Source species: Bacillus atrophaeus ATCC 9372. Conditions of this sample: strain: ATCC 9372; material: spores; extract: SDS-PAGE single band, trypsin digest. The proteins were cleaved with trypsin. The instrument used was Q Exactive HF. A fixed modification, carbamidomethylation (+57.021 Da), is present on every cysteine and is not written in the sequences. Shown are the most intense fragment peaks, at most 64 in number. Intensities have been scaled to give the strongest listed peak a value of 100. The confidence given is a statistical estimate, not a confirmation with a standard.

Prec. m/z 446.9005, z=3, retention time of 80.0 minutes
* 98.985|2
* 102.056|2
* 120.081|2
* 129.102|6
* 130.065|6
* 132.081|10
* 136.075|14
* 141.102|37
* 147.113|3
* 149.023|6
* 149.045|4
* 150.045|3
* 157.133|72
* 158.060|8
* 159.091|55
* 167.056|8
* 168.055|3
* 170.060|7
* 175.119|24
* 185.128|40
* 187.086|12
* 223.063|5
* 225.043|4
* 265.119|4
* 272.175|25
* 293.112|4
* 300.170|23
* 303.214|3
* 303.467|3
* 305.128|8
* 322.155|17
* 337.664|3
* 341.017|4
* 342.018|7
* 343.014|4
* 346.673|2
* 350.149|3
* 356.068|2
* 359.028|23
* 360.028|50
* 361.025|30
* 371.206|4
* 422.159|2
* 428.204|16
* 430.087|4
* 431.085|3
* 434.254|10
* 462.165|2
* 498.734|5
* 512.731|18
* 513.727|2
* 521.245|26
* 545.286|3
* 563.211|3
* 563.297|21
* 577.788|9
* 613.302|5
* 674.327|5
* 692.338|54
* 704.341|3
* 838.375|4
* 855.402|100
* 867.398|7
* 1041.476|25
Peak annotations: 175.119: y1 +R, 303.214: y2 +K, 434.254: y3 +M, 563.297: y4 +E, 692.338: y5 +E, 346.673: y5++, 855.402: y6 +Y, 428.204: y6++, 1041.476: y7 +W, 521.245: y7++, 577.788: y8++ +L, 613.302: y9++ +A, 185.128: b2 +LA, 545.286: y4-H2O, 674.327: y5-H2O, 337.664: y5-H2O++, 838.375: y6-NH3, 512.731: y7-NH3++, 157.133: a2, 265.119: int YE-CO, 272.175: int LW-CO, 293.112: int YE, 300.170: int LW, 322.155: int WY-CO, 350.149: int WY, 371.206: int ALW, 422.159: int YEE, 102.056: immonium E, 136.075: immonium Y, 159.091: immonium W
Hits:
1. LALWYEEMKR, probability 99%
Modifications: none | Molecular formula: C62H95N15O16S | Calculated mass: 1337.6802 Da | Precursor mass error: -0.4 ppm | Explained intensity: 68% | Backbone bonds with an ion: 9 of 9 | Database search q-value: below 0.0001 | Source protein: Adenylosuccinate lyase (BATR1942_00745, A0ABM5LTJ1) | Organism: Bacillus atrophaeus